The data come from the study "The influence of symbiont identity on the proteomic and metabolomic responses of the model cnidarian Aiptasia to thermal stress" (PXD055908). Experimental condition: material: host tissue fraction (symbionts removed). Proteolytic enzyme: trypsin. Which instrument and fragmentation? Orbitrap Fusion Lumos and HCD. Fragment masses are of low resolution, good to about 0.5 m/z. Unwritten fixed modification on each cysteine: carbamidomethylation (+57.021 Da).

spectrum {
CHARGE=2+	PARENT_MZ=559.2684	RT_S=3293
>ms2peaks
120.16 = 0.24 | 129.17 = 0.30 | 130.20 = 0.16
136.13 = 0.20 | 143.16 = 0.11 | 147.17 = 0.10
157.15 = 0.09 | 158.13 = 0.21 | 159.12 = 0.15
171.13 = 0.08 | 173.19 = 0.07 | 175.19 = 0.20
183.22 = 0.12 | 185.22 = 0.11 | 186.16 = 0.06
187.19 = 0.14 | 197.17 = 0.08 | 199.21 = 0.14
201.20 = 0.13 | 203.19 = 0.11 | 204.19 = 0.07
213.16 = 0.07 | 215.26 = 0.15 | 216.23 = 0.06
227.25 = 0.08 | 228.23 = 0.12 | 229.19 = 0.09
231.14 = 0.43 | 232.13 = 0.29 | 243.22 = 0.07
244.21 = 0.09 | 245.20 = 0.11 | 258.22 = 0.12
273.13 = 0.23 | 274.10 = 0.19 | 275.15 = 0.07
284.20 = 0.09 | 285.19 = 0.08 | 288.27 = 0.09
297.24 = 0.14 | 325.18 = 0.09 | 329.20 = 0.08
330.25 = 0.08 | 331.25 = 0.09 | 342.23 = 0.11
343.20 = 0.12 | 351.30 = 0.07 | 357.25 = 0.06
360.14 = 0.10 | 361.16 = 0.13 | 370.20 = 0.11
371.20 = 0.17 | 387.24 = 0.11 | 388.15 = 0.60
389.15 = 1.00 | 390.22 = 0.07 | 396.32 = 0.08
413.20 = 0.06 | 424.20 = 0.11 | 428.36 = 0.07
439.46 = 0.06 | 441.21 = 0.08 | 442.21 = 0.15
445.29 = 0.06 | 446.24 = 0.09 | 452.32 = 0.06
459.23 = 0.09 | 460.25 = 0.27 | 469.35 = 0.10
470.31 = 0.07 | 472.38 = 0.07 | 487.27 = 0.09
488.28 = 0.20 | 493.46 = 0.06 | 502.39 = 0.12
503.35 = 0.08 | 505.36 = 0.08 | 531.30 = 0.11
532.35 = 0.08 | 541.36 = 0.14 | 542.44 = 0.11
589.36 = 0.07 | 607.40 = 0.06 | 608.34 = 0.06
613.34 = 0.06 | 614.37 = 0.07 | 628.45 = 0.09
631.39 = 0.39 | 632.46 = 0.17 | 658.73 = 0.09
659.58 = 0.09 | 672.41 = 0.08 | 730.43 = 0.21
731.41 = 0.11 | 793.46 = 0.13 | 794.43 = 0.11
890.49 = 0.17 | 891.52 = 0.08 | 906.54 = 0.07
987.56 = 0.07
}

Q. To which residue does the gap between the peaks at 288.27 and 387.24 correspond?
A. The peaks are 98.97 apart, matching valine (V) with residue mass 99.07.

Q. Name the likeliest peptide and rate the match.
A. [Acetyl]-ANCVEDVLR
Confidence: secure

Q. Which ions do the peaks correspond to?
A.
- y(1)-18, 157.15
- y(1)-17, 158.13
- y(1), 175.19
- b(2), 228.23
- y(2), 288.27
- a(3), 360.14
- b(3)-18, 370.20
- b(3)-17, 371.20
- y(3), 387.24
- b(3), 388.15
- b(4), 487.27
- y(4), 502.39
- y(5)-18, 613.34
- y(5)-17, 614.37
- y(5), 631.39
- y(5) iso1, 632.46
- y(6), 730.43
- y(6) iso1, 731.41
- y(7), 890.49
- y(7) iso1, 891.52
- y(8)-17, 987.56

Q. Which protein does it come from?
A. Galactokinase (A0A913Y9S0), residues 2 to 10.

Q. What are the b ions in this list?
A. b2, b3 and b4.

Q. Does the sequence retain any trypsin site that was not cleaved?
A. No missed sites.

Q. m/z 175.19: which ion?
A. m/z 175.19 is assigned as y(1), that is, the last residue (R), charge 1+.